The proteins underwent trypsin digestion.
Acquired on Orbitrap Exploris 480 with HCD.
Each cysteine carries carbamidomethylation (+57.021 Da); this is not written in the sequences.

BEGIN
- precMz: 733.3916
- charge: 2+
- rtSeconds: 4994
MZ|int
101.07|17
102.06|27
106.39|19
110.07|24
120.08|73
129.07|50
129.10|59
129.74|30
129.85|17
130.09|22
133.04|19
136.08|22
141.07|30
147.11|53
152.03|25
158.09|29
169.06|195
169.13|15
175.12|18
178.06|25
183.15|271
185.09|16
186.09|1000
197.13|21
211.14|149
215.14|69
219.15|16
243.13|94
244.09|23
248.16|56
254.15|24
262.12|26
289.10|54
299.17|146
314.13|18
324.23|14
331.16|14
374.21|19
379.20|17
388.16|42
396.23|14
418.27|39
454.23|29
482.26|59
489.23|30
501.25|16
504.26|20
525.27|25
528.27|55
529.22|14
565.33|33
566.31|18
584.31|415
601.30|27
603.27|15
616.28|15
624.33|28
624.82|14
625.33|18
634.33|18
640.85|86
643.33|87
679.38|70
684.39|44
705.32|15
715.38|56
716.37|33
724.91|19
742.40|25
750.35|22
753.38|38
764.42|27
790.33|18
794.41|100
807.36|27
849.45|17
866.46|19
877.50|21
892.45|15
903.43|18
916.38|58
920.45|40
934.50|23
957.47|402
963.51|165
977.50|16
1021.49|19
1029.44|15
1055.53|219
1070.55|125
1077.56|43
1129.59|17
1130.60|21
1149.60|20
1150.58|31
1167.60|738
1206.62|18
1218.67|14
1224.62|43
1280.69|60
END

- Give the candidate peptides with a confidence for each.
  GQLPIYDNFGITK
Match probability: 0.99

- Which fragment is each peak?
  147.11 (y1), 248.16 (y2), 418.27 (y4), 565.33 (y5), 679.38 (y6), 794.41 (y7), 957.47 (y8), 1070.55 (y9), 1167.60 (y10), 584.31 (y10^2+), 1280.69 (y11), 640.85 (y11^2+), 186.09 (b2), 299.17 (b3), 129.10 (y1-H2O), 130.09 (y1-NH3), 1149.60 (y10-H2O), 1150.58 (y10-NH3), 169.06 (b2-NH3), 379.20 (b4-NH3), 158.09 (a2), 183.15 (internal-LP-CO), 197.13 (internal-IT-H2O), 211.14 (internal-LP), 215.14 (internal-IT), 262.12 (internal-NF), 324.23 (internal-LPI), 374.21 (internal-PIY), 489.23 (internal-PIYD), 603.27 (internal-PIYDN), 750.35 (internal-PIYDNF), 101.07 (imm(Q)), 120.08 (imm(F)), 136.08 (imm(Y))
Likely also present: CQVLDGGGEILPSEVPHFSR (3+), giving 175.12 (y1), 289.10 (b2), 388.16 (b3), 501.25 (b4), 616.28 (b5), 643.33 (y5), 742.40 (y6), 916.38 (b9), 1055.53 (y9)